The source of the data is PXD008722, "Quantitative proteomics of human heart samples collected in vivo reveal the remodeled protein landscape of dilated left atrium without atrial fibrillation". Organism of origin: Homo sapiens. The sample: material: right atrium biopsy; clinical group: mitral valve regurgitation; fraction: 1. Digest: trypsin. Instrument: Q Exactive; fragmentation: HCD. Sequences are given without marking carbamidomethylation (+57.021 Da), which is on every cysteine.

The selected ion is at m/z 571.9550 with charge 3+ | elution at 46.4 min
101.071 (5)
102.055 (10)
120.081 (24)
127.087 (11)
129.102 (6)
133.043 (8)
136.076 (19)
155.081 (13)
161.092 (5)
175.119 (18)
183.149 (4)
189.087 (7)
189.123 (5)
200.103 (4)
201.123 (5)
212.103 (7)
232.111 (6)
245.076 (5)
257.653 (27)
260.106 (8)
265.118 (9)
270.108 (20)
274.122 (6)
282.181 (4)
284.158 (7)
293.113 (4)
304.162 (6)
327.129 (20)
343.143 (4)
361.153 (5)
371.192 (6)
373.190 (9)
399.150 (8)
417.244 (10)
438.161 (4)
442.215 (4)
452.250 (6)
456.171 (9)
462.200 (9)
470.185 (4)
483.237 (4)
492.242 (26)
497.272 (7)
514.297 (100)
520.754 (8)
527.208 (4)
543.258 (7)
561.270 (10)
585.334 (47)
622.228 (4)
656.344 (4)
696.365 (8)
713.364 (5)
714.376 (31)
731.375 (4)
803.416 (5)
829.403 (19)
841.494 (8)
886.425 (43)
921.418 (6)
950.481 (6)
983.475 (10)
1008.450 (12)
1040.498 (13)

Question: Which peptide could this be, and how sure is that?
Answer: TSLCVLGPGDEAPLER
Assignment confidence: near certain, 99%
Close rivals: none

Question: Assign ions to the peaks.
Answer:
102.055: immonium E
127.087: int GP-CO
133.043: immonium C(cam)
155.081: int GP
161.092: a_2
175.119: y_1
189.087: b_2
201.123: int SL
212.103: int GPG
232.111: int CV-CO
245.076: int DE
257.653: y_4^2
260.106: int CV
270.108: int PGD
274.122: int LC
282.181: int APL
284.158: b_3-H2O
304.162: y_2
327.129: int GPGD
343.143: int SLC-H2O
361.153: int SLC
373.190: int LCV
399.150: int PGDE
417.244: y_3
462.200: b_4
470.185: int PGDEA
483.237: y_9-H2O^2
492.242: y_9^2
497.272: y_4-NH3
514.297: y_4
520.754: y_10^2
543.258: b_5-H2O
561.270: b_5
585.334: y_5
656.344: b_6-H2O
696.365: y_6-H2O
713.364: b_7-H2O
714.376: y_6
731.375: b_7
829.403: y_7
886.425: y_8
983.475: y_9
1040.498: y_10

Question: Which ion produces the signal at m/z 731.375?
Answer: What appears at m/z 731.375 is b_7, namely the first 7 residues (TSLCVLG), charge 1+.